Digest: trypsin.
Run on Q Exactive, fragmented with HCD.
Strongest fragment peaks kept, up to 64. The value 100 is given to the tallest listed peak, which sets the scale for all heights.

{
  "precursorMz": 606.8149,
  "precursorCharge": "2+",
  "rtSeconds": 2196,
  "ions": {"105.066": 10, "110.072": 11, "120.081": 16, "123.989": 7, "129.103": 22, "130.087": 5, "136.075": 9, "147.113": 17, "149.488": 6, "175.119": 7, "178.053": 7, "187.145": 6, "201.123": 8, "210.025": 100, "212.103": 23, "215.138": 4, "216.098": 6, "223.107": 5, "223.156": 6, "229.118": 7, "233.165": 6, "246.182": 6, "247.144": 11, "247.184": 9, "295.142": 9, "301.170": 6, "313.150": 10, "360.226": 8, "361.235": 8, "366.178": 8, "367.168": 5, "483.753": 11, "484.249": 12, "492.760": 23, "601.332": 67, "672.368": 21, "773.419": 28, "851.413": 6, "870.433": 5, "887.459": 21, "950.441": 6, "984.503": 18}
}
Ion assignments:
175.119  y1+
601.332  y5+
301.170  y5++
672.368  y6+
773.419  y7+
887.459  y8+
984.503  y9+
492.760  y9++
229.118  b2+
870.433  y8-NH3+
483.753  y9-H2O++
484.249  y9-NH3++
201.123  a2+
295.142  int(PNT-H2O)
313.150  int(PNT)
Sequences that fit:
#1 IDPNTAPLSER (0.99)
Modifications: none; Elemental formula: C51H85N15O19; Monoisotopic mass: 1211.6146 Da; Error: +0.5 ppm; Share of listed intensity explained: 43%; Cleavages seen: 6 of 10; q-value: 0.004; Termini: one end was not made by the enzyme